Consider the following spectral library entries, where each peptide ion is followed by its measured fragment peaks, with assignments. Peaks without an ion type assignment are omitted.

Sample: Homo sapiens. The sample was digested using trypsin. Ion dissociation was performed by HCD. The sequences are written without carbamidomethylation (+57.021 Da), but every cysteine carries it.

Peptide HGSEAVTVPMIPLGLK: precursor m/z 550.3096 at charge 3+
[110.072,73] = Imm-H
[201.106,133] = PM-CO internal
[229.101,171] = PM internal
[332.657,233] = b7-H2O^2
[341.661,118] = b7^2
[342.185,98] = PMI internal
[411.163,61] = b4
[434.770,586] = y8^2
[482.200,236] = b5
[527.356,600] = y5
[581.270,195] = b6
[609.344,68] = PMIPLG internal
[640.440,204] = y6
[664.306,802] = b7-H2O
[682.317,347] = b7
[753.389,59] = a8
[763.375,147] = b8-H2O
[771.480,140] = y7
[781.385,132] = b8
[868.534,1000] = y8
Assignment confidence: confident